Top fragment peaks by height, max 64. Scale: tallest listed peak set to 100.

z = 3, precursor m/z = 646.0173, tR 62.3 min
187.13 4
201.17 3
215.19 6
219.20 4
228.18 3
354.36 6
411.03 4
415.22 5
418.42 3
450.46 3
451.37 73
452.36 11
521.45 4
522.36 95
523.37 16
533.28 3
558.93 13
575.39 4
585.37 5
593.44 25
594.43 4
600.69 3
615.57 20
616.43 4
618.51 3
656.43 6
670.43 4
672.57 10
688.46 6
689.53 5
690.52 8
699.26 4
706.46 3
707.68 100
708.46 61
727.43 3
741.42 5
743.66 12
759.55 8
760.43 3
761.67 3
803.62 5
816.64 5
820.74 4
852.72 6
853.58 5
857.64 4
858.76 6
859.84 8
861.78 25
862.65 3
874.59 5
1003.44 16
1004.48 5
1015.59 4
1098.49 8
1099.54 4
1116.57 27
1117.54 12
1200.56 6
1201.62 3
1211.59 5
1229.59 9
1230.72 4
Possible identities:
#1 TIAEC(+57.02)LADELINAAK(+304.21), 99%
Mods: carbamidomethylation on C5 and an iTRAQ 8-plex tag on K15
Calculated monoisotopic mass: 1935.0290 Da
Precursor mass error: +0.6 ppm
From protein: Small ribosomal subunit protein uS7 (Rps5, F7FP79)
Stretches of unproven order: T1-I2, A3-E4, C5-L6
Matched peaks:
187.13 4 a_2
201.17 3 ?
215.19 6 b_2
219.20 4 ?
228.18 3 ?
354.36 6 y_4^2+
411.03 4 ?
415.22 5 b_4
418.42 3 ?
450.46 3 ?
451.37 73 y_1
452.36 11 y_1 isotope
521.45 4 ?
522.36 95 y_2
523.37 16 y_2 isotope
533.28 3 ?
558.93 13 b_10^2+
575.39 4 ?
585.37 5 ?
593.44 25 y_3
594.43 4 y_3 isotope
600.69 3 ?
615.57 20 b_11^2+
616.43 4 ?
618.51 3 ?
656.43 6 ?
670.43 4 b_6-18
672.57 10 b_12^2+ or y_10-18^2+
688.46 6 b_6
689.53 5 ?
690.52 8 ?
699.26 4 ?
706.46 3 ?
707.68 100 y_4 or b_13^2+
708.46 61 ?
727.43 3 ?
741.42 5 b_7-18
743.66 12 b_14^2+
759.55 8 b_7
760.43 3 b_7 isotope
761.67 3 ?
803.62 5 ?
816.64 5 ?
820.74 4 ?
852.72 6 ?
853.58 5 ?
857.64 4 ?
858.76 6 ?
859.84 8 ?
861.78 25 y_13^2+
862.65 3 ?
874.59 5 b_8
1003.44 16 b_9
1004.48 5 b_9 isotope
1015.59 4 ?
1098.49 8 ?
1099.54 4 ?
1116.57 27 b_10
1117.54 12 b_10 isotope
1200.56 6 ?
1201.62 3 ?
1211.59 5 ?
1229.59 9 b_11
1230.72 4 ?

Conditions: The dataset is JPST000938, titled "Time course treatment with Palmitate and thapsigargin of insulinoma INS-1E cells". Organism: Rattus rattus. Experimental condition: material: INS-1E insulinoma cells; strain: INS-1E. The enzyme used for digestion was trypsin. Note that the data were acquired on LTQ Orbitrap Velos with CID fragmentation. The fragment scans are low resolution (about ±0.5 m/z).